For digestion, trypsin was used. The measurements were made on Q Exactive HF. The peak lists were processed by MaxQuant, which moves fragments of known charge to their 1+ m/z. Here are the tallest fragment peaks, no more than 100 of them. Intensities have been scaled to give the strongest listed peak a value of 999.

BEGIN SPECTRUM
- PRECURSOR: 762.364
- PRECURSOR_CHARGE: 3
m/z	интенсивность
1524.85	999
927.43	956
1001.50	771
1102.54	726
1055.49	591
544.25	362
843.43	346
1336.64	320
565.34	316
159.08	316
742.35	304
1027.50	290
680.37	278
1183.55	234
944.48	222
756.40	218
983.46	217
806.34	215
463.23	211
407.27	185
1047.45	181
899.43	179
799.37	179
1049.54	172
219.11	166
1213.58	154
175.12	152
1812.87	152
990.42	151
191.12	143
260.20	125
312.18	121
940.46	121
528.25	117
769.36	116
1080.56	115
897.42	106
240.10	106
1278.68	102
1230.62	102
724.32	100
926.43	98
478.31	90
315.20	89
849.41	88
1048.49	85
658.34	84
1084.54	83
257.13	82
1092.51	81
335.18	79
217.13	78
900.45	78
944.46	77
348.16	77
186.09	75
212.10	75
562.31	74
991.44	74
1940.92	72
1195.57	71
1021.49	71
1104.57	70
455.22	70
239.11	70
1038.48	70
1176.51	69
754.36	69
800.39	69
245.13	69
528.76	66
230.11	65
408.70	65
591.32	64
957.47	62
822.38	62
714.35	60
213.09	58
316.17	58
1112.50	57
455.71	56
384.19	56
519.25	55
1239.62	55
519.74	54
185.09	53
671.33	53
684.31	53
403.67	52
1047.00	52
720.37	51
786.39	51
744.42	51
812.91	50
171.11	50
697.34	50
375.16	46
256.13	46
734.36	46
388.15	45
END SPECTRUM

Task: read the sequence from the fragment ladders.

The uncharged mass of the precursor at m/z 762.364 (3+) is 2284.070 Da.

Reading from the C-terminal end, the y series starts at water plus a proton (19.018):
y2 260.20: +241.18 = a gap that fits K + L/I (order open)
y3 407.27: +147.07 = F
y4 478.31: +71.04 = A
y5 565.34: +87.03 = S
y6 680.37: +115.03 = D
y7 843.43: +163.06 = Y
y8 944.48: +101.05 = T
y9 1001.50: +57.02 = G
y10 1102.54: +101.04 = T
Last y ion to whole peptide (MH+): 1182.54 = an unresolved gap

b series from the N-terminal end, starting value H+ (1.007):
b2 159.08: +158.07 = a gap that fits A + S, or G + T (order open)
b4 388.15: +229.07 = a gap that fits D + N (order open)
b5 544.25: +156.10 = R
b7 742.35: +198.10 = a gap that fits P + T (order open)
b8 799.37: +57.02 = G
b9 927.43: +128.06 = Q
b10 1055.49: +128.06 = Q
b11 1183.55: +128.06 = Q

Together the steps give (158.07 Da)(229.07 Da)R(198.10 Da)GQQQTGTYDSAF(241.18 Da), with each open stretch written as its mass.

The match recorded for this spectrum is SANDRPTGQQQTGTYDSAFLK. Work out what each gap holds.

SA accounts for the 158.07 gap (calc. 158.069).
ND accounts for the 229.07 gap (calc. 229.070).
PT accounts for the 198.10 gap (calc. 198.100).
LK accounts for the 241.18 gap (calc. 241.179).
Whole peptide: calculated 2284.072 Da, measured 2284.070.

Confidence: very strong
Fragment matches: 159.08 [b2], 186.09 [int. AN], 191.12 [int. AF-CO], 212.10 [int. QT-H2O], 219.11 [int. AF], 230.11 [int. QT], 245.13 [a3], 256.13 [int. PTG], 257.13 [int. QQ], 260.20 [y2], 384.19 [int. PTGQ], 388.15 [b4], 407.27 [y3], 455.22 [b9-H2O^2], 455.71 [b9-NH3^2], 478.31 [y4], 519.25 [b10-H2O^2], 519.74 [b10-NH3^2], 528.25 [b10^2], 544.25 [b5], 565.34 [y5], 671.33 [y12-NH3^2], 680.37 [y6], 742.35 [b7], 799.37 [b8], 843.43 [y7], 927.43 [b9], 940.46 [y17-H2O^2], 944.48 [y8], 1001.50 [y9], 1027.50 [a10], 1055.49 [b10], 1084.54 [y10-H2O], 1102.54 [y10], 1183.55 [b11], 1213.58 [y11-NH3], 1230.62 [y11]